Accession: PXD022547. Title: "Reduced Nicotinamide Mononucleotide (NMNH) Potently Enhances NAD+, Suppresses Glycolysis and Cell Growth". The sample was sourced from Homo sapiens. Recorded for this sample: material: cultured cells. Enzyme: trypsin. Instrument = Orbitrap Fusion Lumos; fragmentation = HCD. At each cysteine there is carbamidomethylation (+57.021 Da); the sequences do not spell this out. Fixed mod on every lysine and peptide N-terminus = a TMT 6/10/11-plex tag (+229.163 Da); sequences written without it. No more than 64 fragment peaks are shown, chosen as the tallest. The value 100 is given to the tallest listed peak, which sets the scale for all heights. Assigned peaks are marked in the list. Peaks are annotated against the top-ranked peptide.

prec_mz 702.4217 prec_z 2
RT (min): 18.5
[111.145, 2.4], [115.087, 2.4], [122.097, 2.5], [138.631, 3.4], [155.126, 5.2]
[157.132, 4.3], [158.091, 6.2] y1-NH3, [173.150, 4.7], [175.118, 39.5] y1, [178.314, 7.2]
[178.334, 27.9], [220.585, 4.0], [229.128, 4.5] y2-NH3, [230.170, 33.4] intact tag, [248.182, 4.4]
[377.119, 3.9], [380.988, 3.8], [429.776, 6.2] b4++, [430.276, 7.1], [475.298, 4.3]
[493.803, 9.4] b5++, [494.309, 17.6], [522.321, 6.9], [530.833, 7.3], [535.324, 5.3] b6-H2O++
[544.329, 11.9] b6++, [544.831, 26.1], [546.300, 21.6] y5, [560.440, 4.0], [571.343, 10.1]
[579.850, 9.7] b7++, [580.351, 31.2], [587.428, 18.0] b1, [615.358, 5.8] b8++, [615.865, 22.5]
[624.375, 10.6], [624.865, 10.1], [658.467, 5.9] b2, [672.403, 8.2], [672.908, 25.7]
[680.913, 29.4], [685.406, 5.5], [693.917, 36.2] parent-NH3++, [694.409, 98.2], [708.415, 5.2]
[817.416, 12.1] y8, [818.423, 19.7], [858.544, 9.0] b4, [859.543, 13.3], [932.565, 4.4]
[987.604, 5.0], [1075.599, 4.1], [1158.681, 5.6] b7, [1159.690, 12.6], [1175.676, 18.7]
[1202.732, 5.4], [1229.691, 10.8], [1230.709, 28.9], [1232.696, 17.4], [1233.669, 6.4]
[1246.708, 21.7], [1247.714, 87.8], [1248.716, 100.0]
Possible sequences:
  KAAEQTAAR - almost certain, 99%
Monoisotopic mass: 1402.8298 Da
Precursor error: -0.7 ppm
Matched intensity: 24%
Cleavages seen: 7 of 8
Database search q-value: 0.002
Source protein: Exosome complex component 10 (EXOSC10, Q01780)
Protein's organism: Homo sapiens
Neutral mass: 1402.829 Da